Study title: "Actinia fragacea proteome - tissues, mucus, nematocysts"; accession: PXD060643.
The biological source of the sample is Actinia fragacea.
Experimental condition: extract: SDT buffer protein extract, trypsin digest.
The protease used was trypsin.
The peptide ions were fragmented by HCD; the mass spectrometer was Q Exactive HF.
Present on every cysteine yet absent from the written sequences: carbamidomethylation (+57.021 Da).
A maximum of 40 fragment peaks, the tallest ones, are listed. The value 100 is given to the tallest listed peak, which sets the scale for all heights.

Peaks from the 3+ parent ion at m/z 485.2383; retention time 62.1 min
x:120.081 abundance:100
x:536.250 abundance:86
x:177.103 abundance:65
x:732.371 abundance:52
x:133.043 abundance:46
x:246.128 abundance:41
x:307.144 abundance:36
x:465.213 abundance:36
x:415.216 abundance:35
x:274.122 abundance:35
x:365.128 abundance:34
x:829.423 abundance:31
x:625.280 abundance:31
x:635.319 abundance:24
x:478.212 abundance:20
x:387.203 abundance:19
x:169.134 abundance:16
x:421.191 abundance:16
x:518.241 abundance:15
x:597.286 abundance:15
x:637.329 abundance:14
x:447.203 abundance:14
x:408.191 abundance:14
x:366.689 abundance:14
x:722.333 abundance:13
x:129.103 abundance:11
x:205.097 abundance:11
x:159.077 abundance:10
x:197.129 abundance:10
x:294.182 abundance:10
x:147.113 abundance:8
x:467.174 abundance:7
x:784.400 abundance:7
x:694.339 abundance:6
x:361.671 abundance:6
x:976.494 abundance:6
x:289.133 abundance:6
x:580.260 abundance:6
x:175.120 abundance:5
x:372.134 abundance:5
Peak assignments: 120.08 = imm(F), 129.10 = y1-H2O, 133.04 = imm(C(cam)), 147.11 = y1, 159.08 = internal-GT, 169.13 = internal-PV-CO, 177.10 = a2, 197.13 = internal-PV, 205.10 = b2, 246.13 = internal-CL-CO, 274.12 = internal-CL, 289.13 = y2-H2O, 294.18 = internal-PPV, 307.14 = y2, 365.13 = b3, 366.69 = y7^2, 408.19 = y3, 415.22 = y8^2, 421.19 = internal-FCL, 447.20 = y4-H2O, 465.21 = y4, 478.21 = b4, 518.24 = y5-H2O, 536.25 = y5, 597.29 = a5, 625.28 = b5, 635.32 = y6, 694.34 = a6, 722.33 = b6, 732.37 = y7, 829.42 = y8, 976.49 = y9
Peptide matches: {"GFCLFPPVAGTCK": "very strong, 99%"}
Modified residues: only the fixed ones; Chemical formula: C66H100N16O17S2; Calculated mass: 1452.6894 Da; Explained intensity: 93%; Bonds covered: 11 of 12; Source protein: KappaPI-actitoxin-Avd3e-like (LOC116295041, A0A6P8HTQ4); Residues the ladder does not order: G1-F2